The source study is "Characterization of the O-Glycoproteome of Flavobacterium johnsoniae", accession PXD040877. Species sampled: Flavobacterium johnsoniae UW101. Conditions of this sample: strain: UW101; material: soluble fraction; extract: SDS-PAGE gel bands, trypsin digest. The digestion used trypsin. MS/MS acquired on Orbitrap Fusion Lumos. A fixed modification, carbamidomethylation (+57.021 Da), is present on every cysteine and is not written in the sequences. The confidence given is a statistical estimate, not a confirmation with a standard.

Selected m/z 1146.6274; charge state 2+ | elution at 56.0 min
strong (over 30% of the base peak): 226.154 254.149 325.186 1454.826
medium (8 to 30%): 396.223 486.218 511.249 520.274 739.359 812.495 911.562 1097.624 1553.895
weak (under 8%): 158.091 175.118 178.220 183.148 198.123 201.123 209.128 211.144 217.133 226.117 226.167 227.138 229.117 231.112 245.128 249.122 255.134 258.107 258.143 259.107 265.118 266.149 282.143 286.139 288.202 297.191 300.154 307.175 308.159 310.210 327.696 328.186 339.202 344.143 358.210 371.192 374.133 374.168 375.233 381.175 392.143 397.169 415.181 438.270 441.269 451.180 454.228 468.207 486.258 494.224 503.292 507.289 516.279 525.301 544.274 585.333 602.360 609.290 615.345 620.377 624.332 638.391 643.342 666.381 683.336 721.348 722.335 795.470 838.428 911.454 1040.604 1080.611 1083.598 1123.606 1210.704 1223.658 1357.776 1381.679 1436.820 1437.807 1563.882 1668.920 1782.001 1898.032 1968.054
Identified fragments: 158.091 y1-NH3, 175.118 y1, 183.148 internal-PI-CO, 201.123 internal-SI, 211.144 internal-PI, 217.133 internal-PF-CO, 226.154 a2, 229.117 internal-DL, 245.128 internal-PF, 254.149 b2, 258.107 internal-AAD, 286.139 internal-GEV, 288.202 y2, 297.191 a3, 300.154 internal-ADL, 307.175 b3-H2O, 308.159 b3-NH3, 310.210 internal-VPI, 325.186 b3, 328.186 internal-LDV, 344.143 internal-DLD, 358.210 y3-NH3, 371.192 internal-LAAD, 375.233 y3, 396.223 b4, 415.181 internal-ADLD, 438.270 internal-PIVQ, 494.224 b5-NH3, 503.292 y4, 511.249 b5, 525.301 internal-PIVQS, 544.274 internal-PFLGE, 585.333 y5-NH3, 602.360 y5, 624.332 b6, 643.342 internal-PFLGEV, 721.348 b7-H2O, 722.335 b7-NH3, 739.359 b7, 795.470 y7-NH3, 812.495 y7, 838.428 b8, 911.562 y8, 1040.604 y9, 1097.624 y10, 1210.704 y11, 1357.776 y12, 1381.679 b13, 1436.820 y13-H2O, 1437.807 y13-NH3, 1454.826 y13, 1553.895 y14, 1668.920 y15, 1782.001 y16, 1968.054 y18
Proposed sequence: (+26.02)-NLAADLDVPFLGEVPIVQSIR [0.90]
Modified residues: an acetaldehyde adduct on the N-terminus
Mass error: -5.4 ppm
Share of listed intensity explained: 82%
Bonds covered: 18 of 20
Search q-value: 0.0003
Protein: Iron-sulfur cluster carrier protein (Fjoh_1327, A5FKB6)
Location: 297-317